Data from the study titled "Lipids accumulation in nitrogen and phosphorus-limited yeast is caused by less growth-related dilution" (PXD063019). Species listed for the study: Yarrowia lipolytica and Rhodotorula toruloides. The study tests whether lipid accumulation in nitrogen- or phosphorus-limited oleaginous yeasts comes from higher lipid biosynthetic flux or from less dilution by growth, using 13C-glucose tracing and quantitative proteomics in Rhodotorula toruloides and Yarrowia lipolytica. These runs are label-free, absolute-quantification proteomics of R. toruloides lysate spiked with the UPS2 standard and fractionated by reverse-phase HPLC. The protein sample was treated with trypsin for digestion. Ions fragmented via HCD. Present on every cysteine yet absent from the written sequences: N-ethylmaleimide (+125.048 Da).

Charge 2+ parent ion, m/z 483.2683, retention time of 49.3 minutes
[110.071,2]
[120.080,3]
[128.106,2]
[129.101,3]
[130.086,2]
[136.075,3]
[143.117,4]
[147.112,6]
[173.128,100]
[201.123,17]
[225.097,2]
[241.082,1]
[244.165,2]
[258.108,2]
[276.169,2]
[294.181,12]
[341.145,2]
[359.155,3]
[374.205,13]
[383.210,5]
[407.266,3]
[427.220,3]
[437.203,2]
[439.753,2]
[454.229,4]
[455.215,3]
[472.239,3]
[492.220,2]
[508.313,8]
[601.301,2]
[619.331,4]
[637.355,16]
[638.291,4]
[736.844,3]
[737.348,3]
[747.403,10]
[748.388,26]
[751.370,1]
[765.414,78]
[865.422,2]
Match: SIQETIFK 0.99
Chemical formula: C44H72N10O14
Error: -0.9 ppm
Intensity explained: 87%
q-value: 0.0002
Neutral mass: 964.522 Da
Residues whose order the peaks leave open: none
Peak identities:
- 120.080: Imm-F
- 129.101: y1-H2O+
- 130.086: y1-NH3+
- 147.112: y1+
- 173.128: a2+
- 201.123: b2+
- 258.108: internal QE
- 276.169: y2-H2O+
- 294.181: y2+
- 341.145: internal QET-H2O
- 359.155: internal QET
- 374.205: y6-H2O++
- 383.210: y6++
- 407.266: y3+
- 439.753: y7++
- 472.239: internal IQET
- 508.313: y4+
- 637.355: y5+
- 747.403: y6-H2O+
- 748.388: y6-NH3+
- 765.414: y6+